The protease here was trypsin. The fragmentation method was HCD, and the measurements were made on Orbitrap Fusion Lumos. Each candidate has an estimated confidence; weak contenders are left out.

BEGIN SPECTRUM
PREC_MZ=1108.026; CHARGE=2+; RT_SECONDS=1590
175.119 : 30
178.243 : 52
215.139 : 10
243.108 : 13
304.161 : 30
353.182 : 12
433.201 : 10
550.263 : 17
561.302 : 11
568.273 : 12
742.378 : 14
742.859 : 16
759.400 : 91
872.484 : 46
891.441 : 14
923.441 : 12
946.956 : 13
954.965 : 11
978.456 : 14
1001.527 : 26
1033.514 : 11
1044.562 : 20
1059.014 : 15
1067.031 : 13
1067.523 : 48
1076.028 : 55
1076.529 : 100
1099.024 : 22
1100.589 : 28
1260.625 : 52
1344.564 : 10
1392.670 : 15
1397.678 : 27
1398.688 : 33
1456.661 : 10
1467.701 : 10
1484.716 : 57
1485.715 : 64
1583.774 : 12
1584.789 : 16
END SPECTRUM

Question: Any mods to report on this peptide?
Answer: Yes. On the peptide: oxidation on M5 and carbamidomethylation on C9.

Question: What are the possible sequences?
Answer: EIQNM[+15.9949]VSHC[+57.0215]VELPTKEER [0.99]

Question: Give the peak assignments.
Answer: 175.119: y1+; 215.139: a2+; 243.108: QN internal; 304.161: y2+; 353.182: b3-H2O+; 433.201: y3+; 561.302: y4+; 568.273: b5-CH4SO+; 742.378: y6-NH3+; 742.859: y12++; 759.400: y6+; 872.484: y7+; 978.456: y16-NH3++; 1001.527: y8+; 1076.028: p-CH4SO++; 1076.529: p-CH4SO++ isotope; 1099.024: p-H2O++; 1100.589: y9+; 1260.625: y10+; 1397.678: y11+; 1398.688: y11+ isotope; 1456.661: b12+; 1467.701: y12-NH3+; 1484.716: y12+; 1485.715: y12+ isotope; 1583.774: y13+; 1584.789: y13+ isotope

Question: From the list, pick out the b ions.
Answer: b12.

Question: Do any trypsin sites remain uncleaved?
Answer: 1; cleavage was missed after K15.

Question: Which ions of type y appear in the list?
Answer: y1, y2, y3, y4, y6, y7, y8, y9, y10, y11, y12 and y13.